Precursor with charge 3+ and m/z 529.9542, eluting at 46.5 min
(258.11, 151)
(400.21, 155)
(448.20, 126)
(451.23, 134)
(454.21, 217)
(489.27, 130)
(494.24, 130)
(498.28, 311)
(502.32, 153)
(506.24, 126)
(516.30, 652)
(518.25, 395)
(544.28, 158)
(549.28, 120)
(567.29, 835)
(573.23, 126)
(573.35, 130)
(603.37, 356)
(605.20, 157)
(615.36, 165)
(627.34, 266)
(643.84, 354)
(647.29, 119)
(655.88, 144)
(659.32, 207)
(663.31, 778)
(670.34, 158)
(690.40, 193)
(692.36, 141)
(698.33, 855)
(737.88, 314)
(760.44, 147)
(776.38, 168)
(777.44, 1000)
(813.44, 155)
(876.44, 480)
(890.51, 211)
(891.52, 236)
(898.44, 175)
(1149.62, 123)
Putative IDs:
1. LTSHQMLSSTEILK	near certain
PTMs: none; Monoisotopic mass: 1586.8338 Da; Backbone bonds with an ion: 9 of 13; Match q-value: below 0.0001; From protein: Neurofibromin (NF1, P21359); Location: 585-598; Species: Homo sapiens; Order taken from the database: T2-S3, E11-K14
Peak labels: 502.32 -> y4, 603.37 -> y5, 690.40 -> y6, 777.44 -> y7, 890.51 -> y8, 1149.62 -> y10, 643.84 -> y11²⁺, 737.88 -> y13²⁺, 567.29 -> b5, 698.33 -> b6, 898.44 -> b8, 549.28 -> b5-H2O, 670.34 -> a6, 454.21 -> internal TSHQ, 891.52 -> y8 13C

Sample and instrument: Sample organism: Homo sapiens. Experimental condition: material: cerebral cortex; clinical group: chronic traumatic encephalopathy; extract: sarkosyl-insoluble fraction. The enzyme used for digestion was trypsin. What were the spectra measured on? timsTOF Pro.